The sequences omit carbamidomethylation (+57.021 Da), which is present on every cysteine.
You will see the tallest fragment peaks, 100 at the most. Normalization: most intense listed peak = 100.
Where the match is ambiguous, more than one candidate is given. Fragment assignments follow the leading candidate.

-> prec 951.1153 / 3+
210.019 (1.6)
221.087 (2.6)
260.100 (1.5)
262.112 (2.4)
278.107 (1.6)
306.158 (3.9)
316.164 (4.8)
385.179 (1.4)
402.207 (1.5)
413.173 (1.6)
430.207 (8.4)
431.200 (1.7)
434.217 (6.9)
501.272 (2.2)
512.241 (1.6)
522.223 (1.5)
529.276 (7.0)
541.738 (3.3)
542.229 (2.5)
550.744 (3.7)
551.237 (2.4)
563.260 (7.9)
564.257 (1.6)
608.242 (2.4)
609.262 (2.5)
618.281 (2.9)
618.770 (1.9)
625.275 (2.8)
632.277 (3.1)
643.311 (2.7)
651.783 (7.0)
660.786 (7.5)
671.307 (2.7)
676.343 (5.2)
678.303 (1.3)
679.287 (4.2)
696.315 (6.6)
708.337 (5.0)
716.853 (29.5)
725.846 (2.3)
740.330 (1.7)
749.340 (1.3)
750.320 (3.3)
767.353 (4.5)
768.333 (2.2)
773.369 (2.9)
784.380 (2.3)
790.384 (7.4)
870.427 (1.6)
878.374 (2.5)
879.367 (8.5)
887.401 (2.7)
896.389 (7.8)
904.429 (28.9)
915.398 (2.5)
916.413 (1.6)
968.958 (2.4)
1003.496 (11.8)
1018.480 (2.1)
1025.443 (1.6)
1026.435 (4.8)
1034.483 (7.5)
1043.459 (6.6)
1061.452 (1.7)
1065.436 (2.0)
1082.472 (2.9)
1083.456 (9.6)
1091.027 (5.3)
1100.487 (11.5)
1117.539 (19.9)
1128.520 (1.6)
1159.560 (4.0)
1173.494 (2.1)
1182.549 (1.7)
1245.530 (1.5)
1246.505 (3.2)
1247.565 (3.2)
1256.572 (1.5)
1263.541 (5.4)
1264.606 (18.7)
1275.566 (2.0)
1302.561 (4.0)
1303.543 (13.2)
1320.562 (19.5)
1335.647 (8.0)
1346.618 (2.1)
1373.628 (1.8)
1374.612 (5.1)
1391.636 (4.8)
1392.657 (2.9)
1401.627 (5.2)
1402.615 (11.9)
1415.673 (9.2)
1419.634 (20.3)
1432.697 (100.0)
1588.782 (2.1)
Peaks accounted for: {"y2 +MR": 306.158, "y3 +Q": 434.217, "y4 +E": 563.260, "y5 +L": 676.343, "y6 +N": 790.384, "y7 +N": 904.429, "y8 +V": 1003.496, "y9 +N": 1117.539, "y10 +F": 1264.606, "y11 +A": 1335.647, "y12 +P": 1432.697, "y12++": 716.853, "y14 +GV": 1588.782, "b5": 625.275, "b6 +A": 696.315, "b7 +A": 767.353, "b8 +E": 896.389, "b9 +F": 1043.459, "b10 +G": 1100.487, "b10++": 550.744, "b11 +Y": 1263.541, "b11++": 632.277, "b12 +G": 1320.562, "b12++": 660.786, "b13 +V": 1419.634, "y7-NH3": 887.401, "y12-NH3": 1415.673, "y12-NH3++": 708.337, "y18-NH3++": 1034.483, "b6-H2O": 678.303, "b6-NH3": 679.287, "b7-H2O": 749.340, "b7-NH3": 750.320, "b8-H2O": 878.374, "b8-NH3": 879.367, "b9-H2O": 1025.443, "b9-NH3": 1026.435, "b10-H2O": 1082.472, "b10-NH3": 1083.456, "b10-H2O++": 541.738, "b10-NH3++": 542.229, "b11-H2O": 1245.530, "b12-H2O": 1302.561, "b12-NH3": 1303.543, "b12-H2O++": 651.783, "b13-H2O": 1401.627, "b13-NH3": 1402.615, "b17-NH3++": 916.413, "a13": 1391.636, "internal PAF": 316.164, "internal PAFN": 430.207, "internal PAFNV": 529.276}
What it could be: {"QMLDHAAEFGYGVPAFNVNNLEQMR": "99%"}
Elemental formula: C125H187N35O38S2
Monoisotopic mass: 2850.3218 Da
Mass error: +0.8 ppm
Organism: Pseudomonas aeruginosa
Measured neutral mass: 2850.324 Da

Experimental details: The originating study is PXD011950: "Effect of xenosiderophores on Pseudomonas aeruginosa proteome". Species of origin: Pseudomonas aeruginosa PAO1. The sample: strain: PAO1; material: cell lysate; medium: iron-starvation medium. Proteins were proteolysed with trypsin. The peptides were measured on Q Exactive.